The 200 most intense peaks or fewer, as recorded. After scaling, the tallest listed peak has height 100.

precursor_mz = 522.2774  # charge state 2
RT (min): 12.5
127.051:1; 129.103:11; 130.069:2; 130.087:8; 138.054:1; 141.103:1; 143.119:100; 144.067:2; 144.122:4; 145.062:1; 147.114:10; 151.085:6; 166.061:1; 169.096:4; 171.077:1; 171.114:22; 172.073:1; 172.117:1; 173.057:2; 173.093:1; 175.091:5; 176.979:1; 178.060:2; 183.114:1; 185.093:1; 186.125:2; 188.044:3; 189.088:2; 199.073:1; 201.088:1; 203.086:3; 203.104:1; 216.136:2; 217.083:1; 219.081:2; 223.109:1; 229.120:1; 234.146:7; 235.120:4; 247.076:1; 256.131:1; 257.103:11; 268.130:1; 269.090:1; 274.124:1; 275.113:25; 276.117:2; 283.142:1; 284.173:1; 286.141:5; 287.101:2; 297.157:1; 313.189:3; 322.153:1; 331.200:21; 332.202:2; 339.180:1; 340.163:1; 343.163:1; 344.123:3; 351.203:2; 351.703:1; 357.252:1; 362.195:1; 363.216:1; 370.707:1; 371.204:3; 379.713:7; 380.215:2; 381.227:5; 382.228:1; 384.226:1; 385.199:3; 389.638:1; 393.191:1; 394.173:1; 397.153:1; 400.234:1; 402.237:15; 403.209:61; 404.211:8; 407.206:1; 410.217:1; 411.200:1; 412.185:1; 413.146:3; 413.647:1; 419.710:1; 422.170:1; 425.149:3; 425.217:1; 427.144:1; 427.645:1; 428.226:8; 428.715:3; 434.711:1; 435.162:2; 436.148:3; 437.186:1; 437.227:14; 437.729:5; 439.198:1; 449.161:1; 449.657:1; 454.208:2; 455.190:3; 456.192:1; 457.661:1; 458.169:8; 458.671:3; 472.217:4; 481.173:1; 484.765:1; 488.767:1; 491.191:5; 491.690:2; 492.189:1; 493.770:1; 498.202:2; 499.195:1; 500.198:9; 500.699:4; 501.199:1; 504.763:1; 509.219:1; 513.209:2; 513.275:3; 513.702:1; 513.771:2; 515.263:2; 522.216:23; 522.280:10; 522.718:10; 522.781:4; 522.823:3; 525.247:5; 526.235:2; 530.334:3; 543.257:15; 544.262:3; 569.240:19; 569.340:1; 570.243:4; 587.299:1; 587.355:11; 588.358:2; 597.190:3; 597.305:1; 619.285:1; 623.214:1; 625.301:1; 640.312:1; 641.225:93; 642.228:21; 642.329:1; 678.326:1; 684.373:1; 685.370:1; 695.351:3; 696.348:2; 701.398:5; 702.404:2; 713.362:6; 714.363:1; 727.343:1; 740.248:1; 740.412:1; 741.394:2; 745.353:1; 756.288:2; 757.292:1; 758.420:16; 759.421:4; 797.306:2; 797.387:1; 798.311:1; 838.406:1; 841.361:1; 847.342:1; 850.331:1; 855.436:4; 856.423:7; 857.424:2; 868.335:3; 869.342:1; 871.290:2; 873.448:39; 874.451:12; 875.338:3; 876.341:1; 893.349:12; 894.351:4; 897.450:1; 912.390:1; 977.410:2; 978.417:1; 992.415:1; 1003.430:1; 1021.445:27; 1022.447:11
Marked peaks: 147.114: y1 | 234.146: y2 | 331.200: y3 | 402.237: y4 | 530.334: y5 | 587.355: y6 | 701.398: y7 | 351.203: y7^2 | 758.420: y8 | 379.713: y8^2 | 873.448: y9 | 437.227: y9^2 | 493.770: y10^2 | 171.114: b2 | 286.141: b3 | 343.163: b4 | 642.329: b7 | 713.362: b8 | 897.450: b10 | 129.103: y1-18 | 130.087: y1-17 | 216.136: y2-18 | 313.189: y3-18 | 384.226: y4-18 | 569.340: y6-18 | 684.373: y7-17 | 740.412: y8-18 | 741.394: y8-17 | 370.707: y8-18^2 | 371.204: y8-17^2 | 855.436: y9-18 | 856.423: y9-17 | 428.226: y9-18^2 | 428.715: y9-17^2 | 484.765: y10-18^2 | 268.130: b3-18 | 439.198: b5-18 | 625.301: b7-17 | 695.351: b8-18 | 143.119: a2 | 685.370: a8 | 513.275: precursor-18^2 | 522.280: precursor^2 | 145.062: internal-DG-28 | 172.073: internal-GN | 173.057: internal-DG | 185.093: internal-PS | 186.125: internal-GK | 229.120: internal-ID | 256.131: internal-APS | 287.101: internal-DGN | 344.123: internal-DGNG | 144.122: a2 13C | 172.117: b2 13C | 332.202: y3 13C | 351.703: y7^2 13C | 380.215: y8^2 13C | 437.729: y9^2 13C | 522.781: precursor^2 13C | 588.358: y6 13C | 696.348: b8-18 13C | 702.404: y7 13C | 714.363: b8 13C | 759.421: y8 13C | 857.424: y9-17 13C | 874.451: y9 13C
Top hit: GIDGNGKAPSK
How sure: secure
Mods: none | Chemical formula: C43H74N14O16 | Calculated monoisotopic mass: 1042.5407 Da | Precursor mass error: -0.5 ppm | Share of listed intensity explained: 43% | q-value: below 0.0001 | Order taken from the database: none

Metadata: Protein digestion was performed with trypsin. MS/MS on Orbitrap Exploris 480, fragmentation by HCD.